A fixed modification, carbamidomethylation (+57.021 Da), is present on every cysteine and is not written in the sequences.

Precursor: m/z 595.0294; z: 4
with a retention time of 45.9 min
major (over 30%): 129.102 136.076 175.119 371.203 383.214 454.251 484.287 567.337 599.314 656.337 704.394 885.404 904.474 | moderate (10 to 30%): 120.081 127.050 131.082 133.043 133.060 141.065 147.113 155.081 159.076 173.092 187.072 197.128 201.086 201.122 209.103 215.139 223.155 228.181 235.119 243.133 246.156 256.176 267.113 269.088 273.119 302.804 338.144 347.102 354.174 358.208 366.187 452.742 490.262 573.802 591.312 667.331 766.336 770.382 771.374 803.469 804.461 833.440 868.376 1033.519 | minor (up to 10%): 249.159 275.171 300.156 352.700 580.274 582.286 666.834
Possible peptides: {"RVDLN[+0.9840]GNDCGELEAEHIAHAR": "99%"}
Modifications: deamidation on N5 | Precursor error: +0.3 ppm | Explained intensity: 74% | Taxon: Proteus mirabilis | Order not fixed by the main ion series: R1-V2, G10-E11
Marked peaks:
m/z 175.119: y(1)
m/z 246.156: y(2)
m/z 383.214: y(3)
m/z 454.251: y(4)
m/z 567.337: y(5)
m/z 704.394: y(6)
m/z 352.700: y(6)++
m/z 833.440: y(7)
m/z 904.474: y(8)
m/z 452.742: y(8)++
m/z 1033.519: y(9)
m/z 573.802: y(10)++
m/z 666.834: y(12)++
m/z 256.176: b(2)
m/z 371.203: b(3)
m/z 484.287: b(4)
m/z 599.314: b(5)
m/z 656.337: b(6)
m/z 770.382: b(7)
m/z 885.404: b(8)
m/z 366.187: y(3)-NH3
m/z 120.081: b(2)-NH3++
m/z 354.174: b(3)-NH3
m/z 582.286: b(5)-NH3
m/z 868.376: b(8)-NH3
m/z 228.181: a(2)
m/z 159.076: internal GE-CO
m/z 173.092: internal EA-CO
m/z 187.072: internal GE
m/z 201.086: internal EA
m/z 209.103: internal AH
m/z 215.139: internal EL-CO
m/z 243.133: internal EL
m/z 300.156: internal GEL
m/z 338.144: internal AEH
m/z 347.102: internal CGE
m/z 133.043: immonium C(cam)
m/z 667.331: y(12)++ M+1

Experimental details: Species listed for the study: Candida albicans and Proteus mirabilis HI4320. Experimental condition: strain: HI4320; medium: KBM cell culture medium; treatment: none (unconditioned medium); time: 5 h. Peptides were produced with trypsin as the protease. These spectra were measured on Q Exactive HF.